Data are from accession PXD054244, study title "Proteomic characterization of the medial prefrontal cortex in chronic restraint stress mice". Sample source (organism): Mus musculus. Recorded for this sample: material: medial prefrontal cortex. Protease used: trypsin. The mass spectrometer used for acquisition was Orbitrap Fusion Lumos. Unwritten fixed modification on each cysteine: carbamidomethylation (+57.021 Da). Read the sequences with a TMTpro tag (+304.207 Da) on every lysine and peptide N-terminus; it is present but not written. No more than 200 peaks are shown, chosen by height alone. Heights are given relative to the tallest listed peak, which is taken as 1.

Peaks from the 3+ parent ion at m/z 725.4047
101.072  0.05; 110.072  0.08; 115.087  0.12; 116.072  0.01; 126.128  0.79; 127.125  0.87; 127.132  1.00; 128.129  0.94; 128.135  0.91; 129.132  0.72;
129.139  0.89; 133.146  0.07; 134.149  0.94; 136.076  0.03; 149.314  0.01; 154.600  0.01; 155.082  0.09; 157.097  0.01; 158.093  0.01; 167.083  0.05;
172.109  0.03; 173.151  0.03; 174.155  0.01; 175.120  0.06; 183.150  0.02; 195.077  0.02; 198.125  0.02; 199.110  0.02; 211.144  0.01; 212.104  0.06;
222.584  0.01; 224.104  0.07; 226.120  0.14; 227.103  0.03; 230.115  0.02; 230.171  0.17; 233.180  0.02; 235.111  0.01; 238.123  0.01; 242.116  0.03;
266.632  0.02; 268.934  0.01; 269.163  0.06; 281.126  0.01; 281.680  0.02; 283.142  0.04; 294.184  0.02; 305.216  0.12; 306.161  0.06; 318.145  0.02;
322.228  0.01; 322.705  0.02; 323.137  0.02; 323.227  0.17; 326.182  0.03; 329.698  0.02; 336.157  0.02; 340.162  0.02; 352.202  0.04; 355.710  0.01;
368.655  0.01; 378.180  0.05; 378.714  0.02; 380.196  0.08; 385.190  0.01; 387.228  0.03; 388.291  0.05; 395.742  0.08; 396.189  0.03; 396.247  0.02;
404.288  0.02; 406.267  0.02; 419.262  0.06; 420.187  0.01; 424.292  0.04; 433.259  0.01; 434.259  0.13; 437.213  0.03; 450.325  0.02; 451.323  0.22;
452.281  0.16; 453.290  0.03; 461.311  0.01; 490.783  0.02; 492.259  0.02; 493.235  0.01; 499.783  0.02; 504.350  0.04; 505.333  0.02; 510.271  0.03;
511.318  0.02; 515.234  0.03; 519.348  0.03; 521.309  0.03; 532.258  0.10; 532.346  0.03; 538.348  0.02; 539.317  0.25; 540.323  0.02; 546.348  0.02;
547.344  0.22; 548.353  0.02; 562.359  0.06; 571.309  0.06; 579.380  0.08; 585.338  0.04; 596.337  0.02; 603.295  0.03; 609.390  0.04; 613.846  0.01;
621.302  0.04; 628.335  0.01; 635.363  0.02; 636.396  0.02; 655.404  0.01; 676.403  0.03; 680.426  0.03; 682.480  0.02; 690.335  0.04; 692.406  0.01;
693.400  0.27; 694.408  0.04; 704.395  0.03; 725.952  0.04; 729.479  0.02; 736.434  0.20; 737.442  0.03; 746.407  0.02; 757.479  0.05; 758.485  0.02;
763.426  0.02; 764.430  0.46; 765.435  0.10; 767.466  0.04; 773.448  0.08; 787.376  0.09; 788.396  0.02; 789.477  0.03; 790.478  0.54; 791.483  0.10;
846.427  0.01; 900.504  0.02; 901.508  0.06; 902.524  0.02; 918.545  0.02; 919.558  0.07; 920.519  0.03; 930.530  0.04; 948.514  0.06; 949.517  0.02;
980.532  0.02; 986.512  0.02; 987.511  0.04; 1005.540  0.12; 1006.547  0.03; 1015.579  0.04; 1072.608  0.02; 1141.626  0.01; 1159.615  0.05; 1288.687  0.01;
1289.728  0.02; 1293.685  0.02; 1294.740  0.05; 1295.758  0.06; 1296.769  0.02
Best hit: FSPGAPSGPGPQPNQK (very high, 99%)
Molecular formula: C85[13C]14H154N22[15N]4O28 | Mass error: +6.7 ppm | Explained intensity: 76% | Species: Mus musculus | Observed mass: 2173.192 Da | Residues whose order the peaks leave open: P3-G4, P6-S7, P13-N14
Fragment assignments: 101.072 is immonium Q; 126.128 is reporter ion; 127.125 is reporter ion; 127.132 is reporter ion; 128.129 is reporter ion; 128.135 is reporter ion; 129.132 is reporter ion; 129.139 is reporter ion; 133.146 is reporter ion; 134.149 is reporter ion; 155.082 is int. PG; 198.125 is int. PQ-CO; 212.104 is int. PN; 224.104 is int. SPG-H2O; 226.120 is int. PQ; 242.116 is int. SPG; 281.680 is y2-NH3++; 283.142 is int. GPQ; 305.216 is cleaved tag; 340.162 is int. QPN; 380.196 is int. PGPQ; 387.228 is y4-NH3++; 395.742 is y4++; 396.189 is int. PSGPG; 396.247 is y4++ isotope; 424.292 is a1; 437.213 is int. PQPN; 451.323 is y1; 452.281 is b1; 499.783 is y6-NH3++; 511.318 is a2; 521.309 is b2-H2O; 539.317 is b2; 540.323 is b2 isotope; 562.359 is y2-NH3; 579.380 is y2; 585.338 is y8++; 613.846 is y9++; 676.403 is y3-NH3; 693.400 is b4; 694.408 is b4 isotope; 736.434 is a5; 737.442 is a5 isotope; 746.407 is b5-H2O; 764.430 is b5; 765.435 is b5 isotope; 773.448 is y4-NH3; 790.478 is y4; 791.483 is y4 isotope; 901.508 is y5-NH3; 918.545 is y5; 920.519 is a7; 948.514 is b7; 949.517 is b7 isotope; 987.511 is b8-H2O; 1005.540 is b8; 1006.547 is b8 isotope; 1015.579 is y6; 1072.608 is y7; 1159.615 is b10